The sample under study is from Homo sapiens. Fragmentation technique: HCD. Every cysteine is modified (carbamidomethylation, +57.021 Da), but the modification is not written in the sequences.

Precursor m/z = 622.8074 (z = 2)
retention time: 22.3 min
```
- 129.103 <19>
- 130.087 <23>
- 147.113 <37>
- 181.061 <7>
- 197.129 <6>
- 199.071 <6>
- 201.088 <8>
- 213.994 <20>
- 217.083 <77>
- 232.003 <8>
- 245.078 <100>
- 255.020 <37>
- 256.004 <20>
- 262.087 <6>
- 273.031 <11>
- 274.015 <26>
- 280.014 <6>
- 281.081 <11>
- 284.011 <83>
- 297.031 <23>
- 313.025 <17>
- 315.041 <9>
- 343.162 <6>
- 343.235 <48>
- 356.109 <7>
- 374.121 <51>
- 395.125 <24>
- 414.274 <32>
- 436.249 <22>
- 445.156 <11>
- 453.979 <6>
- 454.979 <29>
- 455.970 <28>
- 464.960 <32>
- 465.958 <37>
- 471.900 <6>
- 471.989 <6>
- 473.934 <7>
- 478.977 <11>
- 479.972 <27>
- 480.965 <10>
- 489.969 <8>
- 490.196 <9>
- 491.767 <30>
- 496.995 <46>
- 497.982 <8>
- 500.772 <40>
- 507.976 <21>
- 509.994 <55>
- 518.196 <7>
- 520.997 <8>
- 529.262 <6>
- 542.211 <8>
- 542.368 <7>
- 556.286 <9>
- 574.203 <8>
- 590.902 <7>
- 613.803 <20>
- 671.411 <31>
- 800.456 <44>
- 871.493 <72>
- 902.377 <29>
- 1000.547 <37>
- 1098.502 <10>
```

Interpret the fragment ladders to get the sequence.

The precursor at m/z 622.8074, charge 2+, has a neutral mass of 1243.600 Da.

y series (read from the C-terminus; start 19.018, water plus a proton):
y1 147.113: +128.095 = K
y3 343.235: +196.122 = a gap that may be P + V (this step gives no order)
y4 414.274: +71.039 = A
y5 542.368: +128.094 = K
y6 671.411: +129.043 = E
y7 800.456: +129.045 = E
y8 871.493: +71.037 = A
From the final y ion to the full peptide (MH+): 373.11 = an open gap

The b series is read from the N-terminus and starts from a proton (1.007):
b2 245.078: +244.071 = a gap that may be D + E, or M(+15.99) + P (this step gives no order)
b3 374.121: +129.043 = E
b4 445.156: +71.035 = A
b5 574.203: +129.047 = E
b 902.377: +328.174 = an open gap
b 1098.502: +196.125 = a gap that may be P + V (this step gives no order)
Whole peptide (MH+, less water) minus the last b ion: 128.09 = K

Combined: [244.071 Da]EAEEKA[196.125 Da]K. These steps give only the mass of each gap.

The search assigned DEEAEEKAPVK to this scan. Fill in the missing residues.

The gap of 244.071 is DE, calculated 244.070.
The gap of 196.125 is PV, calculated 196.121.
The whole peptide comes to 1243.593 Da, against 1243.600 measured.

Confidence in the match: 99%
Marked peaks: y1-18 (129.103); y1-17 (130.087); y1 (147.113); internal PV (197.129); internal EA (201.088); a2 (217.083); b2 (245.078); y3 (343.235); b3-18 (356.109); b3 (374.121); y4 (414.274); y8(2+) (436.249); b4 (445.156); y9-18(2+) (491.767); y9(2+) (500.772); y5 (542.368); y10-18(2+) (556.286); b5 (574.203); precursor-18(2+) (613.803); y6 (671.411); y7 (800.456); y8 (871.493); b8 (902.377); b10 (1098.502)